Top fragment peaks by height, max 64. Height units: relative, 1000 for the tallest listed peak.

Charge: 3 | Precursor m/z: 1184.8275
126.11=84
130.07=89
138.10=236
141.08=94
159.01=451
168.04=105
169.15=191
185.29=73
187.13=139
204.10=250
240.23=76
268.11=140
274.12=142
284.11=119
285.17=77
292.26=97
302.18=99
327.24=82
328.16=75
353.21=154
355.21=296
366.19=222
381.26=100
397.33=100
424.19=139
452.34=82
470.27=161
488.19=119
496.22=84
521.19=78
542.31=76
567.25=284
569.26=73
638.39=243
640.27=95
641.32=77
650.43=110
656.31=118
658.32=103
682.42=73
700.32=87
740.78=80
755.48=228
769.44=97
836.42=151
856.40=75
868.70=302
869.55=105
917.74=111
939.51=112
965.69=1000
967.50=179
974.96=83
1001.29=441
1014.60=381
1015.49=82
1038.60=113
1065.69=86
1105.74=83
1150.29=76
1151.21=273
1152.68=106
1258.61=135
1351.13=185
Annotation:
- imm. W, 159.01
- b2-H2O+, 169.15
- b2+, 187.13
- b3-H2O+, 355.21
- b4+, 488.19
- y4+, 521.19
- b5-H2O+, 567.25
- b6-H2O+, 638.39
- y5+, 650.43
- b6+, 656.31
- b7+, 755.48
- y13++, 769.44
- y7+, 836.42
- b8+ or y15-H3PO4++, 868.70
- b9+, 939.51
- y18-H3PO4++, 1001.29
- y17++, 1014.60
- y19-H3PO4++, 1065.69
- y19-H2O++, 1105.74
- y23-H3PO4++, 1258.61
Match: EGWDPAVLASEGLEAPPS(ph)EKEEGEEGEEEC(cam)GR - firm
PTMs: phosphorylation on S18 and carbamidomethylation on C30; Monoisotopic mass: 3551.4559 Da; Mass error: +1.3 ppm; Explained intensity: 41%; Cleavages seen: 10 of 31; From protein: Nestin (NES, P48681); Location: 1330-1361; Stretches of unproven order: E1-G2, W3-D4, P5-A6, L8-A9, S10-A15, P16-E19, K20-E25, G26-E27, E29-R32

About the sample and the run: Material from Homo sapiens was analysed. The sample: material: fresh frozen brain tissue; clinical group: glioblastoma multiforme. Instrument for these spectra: Orbitrap Fusion Lumos. Fragment tolerance: 0.5 m/z.